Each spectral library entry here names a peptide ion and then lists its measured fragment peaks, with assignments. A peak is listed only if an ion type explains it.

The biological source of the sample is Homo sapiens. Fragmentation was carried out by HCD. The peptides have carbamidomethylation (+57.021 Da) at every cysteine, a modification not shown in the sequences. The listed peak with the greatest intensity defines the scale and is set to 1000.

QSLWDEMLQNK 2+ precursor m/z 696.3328
129.102 | 658 <y1-H2O>
130.086 | 91 <y1-NH3>
147.113 | 190 <y1>
159.091 | 809 <immonium W>
173.128 | 55 <int(SL-CO)>
188.102 | 167 <a2>
198.087 | 312 <b2-H2O>
199.071 | 128 <b2-NH3>
201.123 | 110 <int(SL)>
216.097 | 383 <b2>
242.148 | 93 <int(LQ)>
244.128 | 57 <y2-NH3>
245.075 | 59 <int(DE)>
261.155 | 526 <y2>
300.169 | 95 <int(LW)>
302.112 | 168 <int(WD)>
311.171 | 337 <b3-H2O>
312.154 | 104 <b3-NH3>
329.182 | 326 <b3>
371.202 | 193 <y3-H2O>
372.186 | 365 <y3-NH3>
376.116 | 172 <int(DEM)>
389.212 | 271 <y3>
415.195 | 151 <int(LWD)>
431.153 | 119 <int(WDE)>
498.233 | 251 <b4-NH3>
502.296 | 398 <y4>
523.731 | 170 <y8-NH3^2+>
612.276 | 207 <b5-H2O>
633.336 | 316 <y5>
687.327 | 948 <parent-H2O^2+>
741.319 | 137 <b6-H2O>
742.307 | 145 <b6-NH3>
744.375 | 57 <y6-H2O>
762.378 | 572 <y6>
860.381 | 105 <y7-NH3>
872.362 | 158 <b7-H2O>
877.406 | 1000 <y7>
985.442 | 53 <b8-H2O>
986.453 | 55 <b8-H2O M+1>
1063.481 | 640 <y8>
1113.510 | 103 <b9-H2O>
1176.570 | 301 <y9>
Reliability: 99%

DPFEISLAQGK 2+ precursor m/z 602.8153
120.081 | 1000 <immonium F>
129.103 | 276 <y1-H2O>
130.087 | 127 <y1-NH3>
147.113 | 141 <y1>
173.129 | 334 <int(IS-CO)>
183.113 | 39 <int(IS-H2O)>
185.092 | 521 <a2>
186.124 | 59 <y2-H2O>
195.078 | 30 <b2-H2O>
200.105 | 37 <int(AQ)>
201.124 | 197 <int(IS)>
204.135 | 222 <y2>
213.087 | 342 <b2>
217.134 | 195 <int(PF-CO)>
245.129 | 145 <int(PF)>
249.124 | 244 <int(FE-CO)>
272.161 | 62 <int(SLA)>
277.119 | 279 <int(FE)>
314.182 | 140 <y3-H2O>
315.165 | 244 <y3-NH3>
332.195 | 212 <y3>
342.145 | 267 <b3-H2O>
360.157 | 448 <b3>
374.173 | 287 <int(PFE)>
386.205 | 41 <y4-NH3>
390.204 | 41 <int(FEI)>
400.221 | 71 <int(SLAQ)>
403.230 | 414 <y4>
461.204 | 54 <a4>
471.190 | 38 <b4-H2O>
489.201 | 355 <b4>
516.318 | 244 <y5>
545.303 | 49 <y10^2+>
574.285 | 34 <int(PFEIS)>
698.420 | 35 <y7-H2O>
716.432 | 950 <y7>
827.467 | 169 <y8-H2O>
845.474 | 491 <y8>
992.535 | 329 <y9>
Reliability: 99%

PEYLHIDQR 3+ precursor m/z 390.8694
110.072 | 434 <immonium H>
136.076 | 69 <immonium Y>
175.119 | 78 <y1>
199.108 | 293 <a2>
223.156 | 60 <int(LH-CO)>
227.102 | 234 <b2>
251.149 | 38 <int(LH)>
303.178 | 1000 <y2>
320.659 | 221 <b5^2+>
334.677 | 265 <y5^2+>
366.176 | 57 <int(HID)>
418.204 | 362 <y3>
434.713 | 211 <b7^2+>
472.752 | 255 <y7^2+>
503.250 | 85 <b4>
528.269 | 177 <y8-H2O^2+>
531.290 | 533 <y4>
537.273 | 336 <y8^2+>
640.312 | 225 <b5>
668.348 | 169 <y5>
Reliability: 99%

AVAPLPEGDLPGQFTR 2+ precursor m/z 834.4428
141.102 | 41 <int(AP-CO)>
143.118 | 113 <a2>
153.103 | 31 <b2-H2O>
169.098 | 116 <int(AP)>
171.113 | 115 <b2>
175.120 | 75 <y1>
183.150 | 379 <int(PL-CO)>
199.108 | 105 <int(PE-CO)>
211.145 | 67 <int(PL)>
227.103 | 204 <int(PE)>
242.151 | 57 <b3>
282.182 | 78 <int(APL)>
339.204 | 47 <b4>
399.153 | 254 <int(PEGD)>
512.238 | 188 <int(PEGDL)>
608.807 | 86 <y11^2+>
705.370 | 1000 <y6>
818.453 | 494 <y7>
990.494 | 429 <y9>
1119.539 | 100 <y10>
1216.602 | 639 <y11>
Reliability: 99%

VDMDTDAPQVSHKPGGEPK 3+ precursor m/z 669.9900
129.103 | 92 <y1-H2O>
169.098 | 233 <int(AP)>
187.109 | 266 <y3^2+>
215.103 | 590 <b2>
226.119 | 124 <int(PQ)>
244.166 | 550 <y2>
584.305 | 240 <y6>
630.840 | 1000 <y12^2+>
666.358 | 541 <y13^2+>
723.870 | 522 <y14^2+>
774.396 | 810 <y15^2+>
831.907 | 234 <y16^2+>
897.437 | 494 <y17^2+>
897.931 | 728 <y17^2+ M+1>
936.487 | 233 <y9>
946.434 | 213 <y18-NH3^2+>
954.950 | 531 <y18^2+>
Reliability: 99%